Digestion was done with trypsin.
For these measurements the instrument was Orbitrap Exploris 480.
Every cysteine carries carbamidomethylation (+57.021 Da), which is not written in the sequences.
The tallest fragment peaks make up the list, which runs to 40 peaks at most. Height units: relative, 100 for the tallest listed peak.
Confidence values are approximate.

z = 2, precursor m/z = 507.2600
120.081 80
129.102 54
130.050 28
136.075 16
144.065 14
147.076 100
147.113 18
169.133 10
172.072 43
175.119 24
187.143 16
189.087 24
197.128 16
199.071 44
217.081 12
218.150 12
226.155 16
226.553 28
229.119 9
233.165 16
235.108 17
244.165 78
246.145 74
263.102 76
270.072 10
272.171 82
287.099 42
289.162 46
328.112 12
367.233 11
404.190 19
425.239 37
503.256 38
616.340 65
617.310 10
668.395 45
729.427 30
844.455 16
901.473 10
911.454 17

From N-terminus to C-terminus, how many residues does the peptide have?
Residue count: 9.

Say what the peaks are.
147.11 y1 +K, 244.17 y2 +P, 668.40 y6, 217.08 b2 +DT, 129.10 y1-H2O, 226.16 y2-H2O, 199.07 b2-H2O, 328.11 b3-H2O, 189.09 a2

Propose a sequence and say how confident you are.
- DTEPVIDPK, high

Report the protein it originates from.
ABC-type dipeptide transport system, periplasmic component (Ferpe_1462, H9UDD8), residues 407 to 415.

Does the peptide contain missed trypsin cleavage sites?
Count: 0.